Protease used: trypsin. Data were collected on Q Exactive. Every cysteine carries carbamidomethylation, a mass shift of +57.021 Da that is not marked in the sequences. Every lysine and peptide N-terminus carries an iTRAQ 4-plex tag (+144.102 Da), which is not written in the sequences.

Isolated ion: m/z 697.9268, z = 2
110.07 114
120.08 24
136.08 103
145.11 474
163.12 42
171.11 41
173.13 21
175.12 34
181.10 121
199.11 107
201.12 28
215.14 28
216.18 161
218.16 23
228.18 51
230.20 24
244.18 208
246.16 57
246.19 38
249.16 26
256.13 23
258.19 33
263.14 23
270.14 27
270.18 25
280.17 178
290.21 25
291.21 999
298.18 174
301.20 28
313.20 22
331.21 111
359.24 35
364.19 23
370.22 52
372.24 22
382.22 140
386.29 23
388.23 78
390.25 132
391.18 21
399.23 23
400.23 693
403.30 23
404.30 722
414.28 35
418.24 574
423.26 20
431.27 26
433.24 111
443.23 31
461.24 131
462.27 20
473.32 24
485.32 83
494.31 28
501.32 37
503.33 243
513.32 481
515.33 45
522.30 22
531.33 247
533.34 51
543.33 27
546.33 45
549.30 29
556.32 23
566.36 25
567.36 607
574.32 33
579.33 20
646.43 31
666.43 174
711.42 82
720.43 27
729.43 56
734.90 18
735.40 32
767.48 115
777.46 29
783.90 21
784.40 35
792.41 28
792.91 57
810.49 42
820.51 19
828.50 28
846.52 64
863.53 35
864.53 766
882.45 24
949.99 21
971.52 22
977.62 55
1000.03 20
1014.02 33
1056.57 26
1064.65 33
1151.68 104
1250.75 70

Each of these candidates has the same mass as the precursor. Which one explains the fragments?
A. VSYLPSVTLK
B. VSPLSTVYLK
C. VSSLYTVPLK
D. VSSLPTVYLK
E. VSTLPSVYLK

Choice D, VSSLPTVYLK.

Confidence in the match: secure
Assignments: 291.21 y1; 404.30 y2; 567.36 y3; 666.43 y4; 767.48 y5; 864.53 y6; 977.62 y7; 1064.65 y8; 1151.68 y9; 244.18 b1; 331.21 b2; 418.24 b3; 531.33 b4; 729.43 b6; 828.50 b7; 386.29 y2-H2O; 846.52 y6-H2O; 313.20 b2-H2O; 400.23 b3-H2O; 513.32 b4-H2O; 711.42 b6-H2O; 810.49 b7-H2O; 216.18 a1; 390.25 a3; 503.33 a4; 171.11 internal PT-CO; 173.13 internal SL-CO; 181.10 internal PT-H2O; 199.11 internal PT; 201.12 internal SL; 263.14 internal VY; 280.17 internal SLP-H2O; 298.18 internal SLP; 364.19 internal TVY; 399.23 internal SLPT; 461.24 internal PTVY; 574.32 internal PTVYL; 136.08 immonium Y; 145.11 cleaved tag